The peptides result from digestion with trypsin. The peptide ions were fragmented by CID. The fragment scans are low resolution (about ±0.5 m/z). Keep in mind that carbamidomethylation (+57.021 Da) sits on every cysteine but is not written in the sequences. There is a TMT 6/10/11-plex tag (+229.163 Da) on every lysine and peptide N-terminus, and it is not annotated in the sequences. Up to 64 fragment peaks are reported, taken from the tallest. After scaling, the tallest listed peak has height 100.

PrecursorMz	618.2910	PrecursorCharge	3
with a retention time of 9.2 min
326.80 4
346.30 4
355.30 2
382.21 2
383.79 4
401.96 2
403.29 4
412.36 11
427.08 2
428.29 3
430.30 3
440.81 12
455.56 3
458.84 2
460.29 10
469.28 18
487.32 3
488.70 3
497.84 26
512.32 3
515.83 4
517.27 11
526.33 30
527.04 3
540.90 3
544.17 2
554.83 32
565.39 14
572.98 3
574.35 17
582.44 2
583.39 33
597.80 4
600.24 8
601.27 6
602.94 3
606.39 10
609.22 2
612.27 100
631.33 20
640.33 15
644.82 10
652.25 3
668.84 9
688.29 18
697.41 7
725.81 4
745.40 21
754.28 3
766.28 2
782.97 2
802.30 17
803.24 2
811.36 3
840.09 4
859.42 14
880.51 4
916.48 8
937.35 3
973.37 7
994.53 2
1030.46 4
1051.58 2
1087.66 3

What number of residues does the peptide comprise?
23 amino acid residues.

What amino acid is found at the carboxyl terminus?
Arginine, R.

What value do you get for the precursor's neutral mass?
Taking the proton mass 1.00728 off the m/z and then multiplying by 3 gives 1851.851 Da.

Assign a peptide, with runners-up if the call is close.
PTHSGGGGGGGGGGGGGGGGGGR 90%

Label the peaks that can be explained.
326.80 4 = b4^2
346.30 4 = y4
355.30 2 = ?
382.21 2 = ?
383.79 4 = b6^2
401.96 2 = ?
403.29 4 = y5
412.36 11 = b7^2
427.08 2 = ?
428.29 3 = b2
430.30 3 = y13^2
440.81 12 = b8^2
455.56 3 = ?
458.84 2 = y14^2
460.29 10 = y6
469.28 18 = b9^2
487.32 3 = y15^2
488.70 3 = ?
497.84 26 = b10^2
512.32 3 = ?
515.83 4 = y16^2
517.27 11 = y7
526.33 30 = b11^2
527.04 3 = ?
540.90 3 = ?
544.17 2 = ?
554.83 32 = b12^2
565.39 14 = b3
572.98 3 = y18^2
574.35 17 = y8
582.44 2 = ?
583.39 33 = b13^2
597.80 4 = ?
600.24 8 = ?
601.27 6 = ?
602.94 3 = ?
606.39 10 = ?
609.22 2 = ?
612.27 100 = ?
631.33 20 = y9
640.33 15 = b15^2
644.82 10 = y20^2
652.25 3 = ?
668.84 9 = b16^2
688.29 18 = y10
697.41 7 = b17^2
725.81 4 = b18^2
745.40 21 = y11
754.28 3 = ?
766.28 2 = ?
782.97 2 = ?
802.30 17 = y12
803.24 2 = y12 M+1
811.36 3 = b21^2
840.09 4 = b22^2
859.42 14 = y13
880.51 4 = b8
916.48 8 = y14
937.35 3 = ?
973.37 7 = y15
994.53 2 = b10
1030.46 4 = y16
1051.58 2 = b11
1087.66 3 = ?

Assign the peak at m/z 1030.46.
The identity of the m/z 1030.46 peak is y16: the last 16 residues (GGGGGGGGGGGGGGGR), charge 1+.

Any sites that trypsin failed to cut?
Zero.

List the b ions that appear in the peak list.
b2, b3, b4, b6, b7, b8, b9, b10, b11, b12, b13, b15, b16, b17, b18, b21 and b22.

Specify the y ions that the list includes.
y4, y5, y6, y7, y8, y9, y10, y11, y12, y13, y14, y15, y16, y18 and y20.